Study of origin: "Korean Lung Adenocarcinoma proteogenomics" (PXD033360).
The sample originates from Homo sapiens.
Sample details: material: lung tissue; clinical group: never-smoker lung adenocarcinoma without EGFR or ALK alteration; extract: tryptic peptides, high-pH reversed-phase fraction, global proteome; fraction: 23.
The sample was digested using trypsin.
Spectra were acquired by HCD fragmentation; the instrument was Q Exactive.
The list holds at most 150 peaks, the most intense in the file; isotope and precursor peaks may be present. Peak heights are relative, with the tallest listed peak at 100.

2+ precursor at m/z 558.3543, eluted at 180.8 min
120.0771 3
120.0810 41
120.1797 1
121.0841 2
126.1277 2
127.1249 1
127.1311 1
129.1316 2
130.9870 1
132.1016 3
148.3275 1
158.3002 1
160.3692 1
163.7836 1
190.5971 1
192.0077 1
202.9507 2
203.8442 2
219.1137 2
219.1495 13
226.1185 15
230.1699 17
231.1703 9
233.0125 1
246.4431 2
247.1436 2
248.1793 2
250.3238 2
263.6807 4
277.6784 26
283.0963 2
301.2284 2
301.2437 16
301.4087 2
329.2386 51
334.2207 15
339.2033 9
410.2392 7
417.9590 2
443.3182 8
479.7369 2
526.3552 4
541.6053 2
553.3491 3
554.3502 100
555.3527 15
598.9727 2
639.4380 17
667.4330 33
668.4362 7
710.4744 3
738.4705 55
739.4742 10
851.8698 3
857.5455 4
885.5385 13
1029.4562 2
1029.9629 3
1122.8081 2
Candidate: [+229.1629]-VPQIAFVI (0.99)
Mods: a TMT 6/10/11-plex tag on the N-terminus
Chemical formula: C52[13C]4H91N10[15N]O12
Calculated mass: 1114.6953 Da
Matched intensity: 82%
Backbone bonds with an ion: 6 of 7
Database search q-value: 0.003
Source protein: Collagen alpha-3(VI) chain (COL6A3, P12111)
Neutral mass: 1114.694 Da
Stretches of unproven order: P2-Q3
Annotated peaks: 120.0810 [imm(F)]; 121.0841 [imm(F) isotope]; 126.1277 [reporter ion]; 127.1249 [reporter ion]; 127.1311 [reporter ion]; 129.1316 [reporter ion]; 132.1016 [y1]; 219.1137 [AF internal]; 219.1495 [FV-CO internal]; 226.1185 [PQ internal]; 230.1699 [tag ion]; 231.1703 [y2]; 247.1436 [FV internal]; 301.2437 [a1]; 329.2386 [b1]; 339.2033 [PQI internal]; 410.2392 [PQIA internal]; 526.3552 [a3]; 554.3502 [b3]; 555.3527 [b3 isotope]; 639.4380 [a4]; 667.4330 [b4]; 668.4362 [b4 isotope]; 710.4744 [a5]; 738.4705 [b5]; 739.4742 [b5 isotope]; 857.5455 [a6]; 885.5385 [b6]